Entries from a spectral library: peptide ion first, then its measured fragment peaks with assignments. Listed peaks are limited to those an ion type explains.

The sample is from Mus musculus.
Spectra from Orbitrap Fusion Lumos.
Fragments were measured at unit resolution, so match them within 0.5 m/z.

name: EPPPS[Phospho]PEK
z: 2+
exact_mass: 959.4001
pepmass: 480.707
Mz: [735.34,734.38,716.37,636.40,588.18,540.31,539.30,490.35,442.26,431.55,373.22,324.18,306.23,296.21,276.16,227.17,209.17,199.12,147.17,129.14]
abundance: [14,36,10,41,11,18,50,13,33,80,21,10,14,14,11,16,100,21,68,65]
label: ["y6 13C","y6","b7-H3PO4 or y6-H2O","y6-H3PO4","b5","y4","y5-H3PO4","b5-H3PO4","y4-H3PO4","precursor-H3PO4^2+","y3","b3","b3-H2O","a3","y2","b2","b2-H2O","a2","y1","y1-H2O"]
Reliability: 0.98